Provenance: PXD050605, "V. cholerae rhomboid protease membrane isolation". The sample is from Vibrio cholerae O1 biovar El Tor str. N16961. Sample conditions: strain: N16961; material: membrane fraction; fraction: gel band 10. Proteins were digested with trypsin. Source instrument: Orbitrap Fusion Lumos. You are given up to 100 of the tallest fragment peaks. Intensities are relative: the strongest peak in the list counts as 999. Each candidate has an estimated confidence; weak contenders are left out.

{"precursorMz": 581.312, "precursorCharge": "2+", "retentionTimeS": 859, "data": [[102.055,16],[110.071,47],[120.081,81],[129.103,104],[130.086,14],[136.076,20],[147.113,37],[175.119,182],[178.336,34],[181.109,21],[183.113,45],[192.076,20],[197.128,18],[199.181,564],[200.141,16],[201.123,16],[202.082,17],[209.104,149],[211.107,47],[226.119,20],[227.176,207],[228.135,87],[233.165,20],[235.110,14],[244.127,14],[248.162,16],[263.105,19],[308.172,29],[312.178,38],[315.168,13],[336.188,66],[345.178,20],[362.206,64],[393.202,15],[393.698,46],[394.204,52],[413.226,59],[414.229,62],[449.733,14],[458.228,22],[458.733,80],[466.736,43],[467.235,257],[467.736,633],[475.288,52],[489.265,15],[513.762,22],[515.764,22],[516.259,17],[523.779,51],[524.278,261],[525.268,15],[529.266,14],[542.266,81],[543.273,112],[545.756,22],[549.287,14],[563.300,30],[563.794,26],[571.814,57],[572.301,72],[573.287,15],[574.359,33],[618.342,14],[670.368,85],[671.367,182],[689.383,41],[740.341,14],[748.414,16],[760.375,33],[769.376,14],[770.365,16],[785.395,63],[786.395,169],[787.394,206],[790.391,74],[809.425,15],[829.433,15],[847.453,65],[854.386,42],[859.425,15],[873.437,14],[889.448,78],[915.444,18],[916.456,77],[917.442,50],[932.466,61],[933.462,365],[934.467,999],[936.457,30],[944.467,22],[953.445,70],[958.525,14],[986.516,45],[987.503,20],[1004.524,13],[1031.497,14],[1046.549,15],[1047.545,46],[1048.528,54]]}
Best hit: LNSGTDVINTK
How sure: very likely
Not ruled out: none in contention
Intensity explained: 14%
From protein: Ribosomal protein S6 modification protein-related protein (VC_2333, Q9KPN3)
Location: 96-106
Taxon: Vibrio cholerae
Observed mass: 1160.609 Da
Residues whose order the peaks leave open: G4-T5
Identified fragments: y6-H2O+ = 671.37 | y1-H2O+ = 129.10 | b2+ = 228.14 | prec-H2O++ = 572.30 | y6-H2O++ = 336.19 | y8+ = 847.45 | y3+ = 362.21 | y10+ = 1048.53 | y4+ = 475.29 | b2-NH3+ = 211.11 | y6+ = 689.38 | y1+ = 147.11 | y5+ = 574.36 | y10-H2O++ = 515.76 | y3-NH3+ = 345.18 | y10-NH3++ = 516.26 | y2+ = 248.16 | a2+ = 200.14 | y8-H2O+ = 829.43 | y1-NH3+ = 130.09 | y10-NH3+ = 1031.50 | b3+ = 315.17
Likely also present: LIFDKETHR (2+), giving y1+ = 175.12 | b2+ = 227.18 | y2+ = 312.18 | y3+ = 413.23 | y4+ = 542.27 | y5+ = 670.37 | y6+ = 785.40 | y7+ = 932.47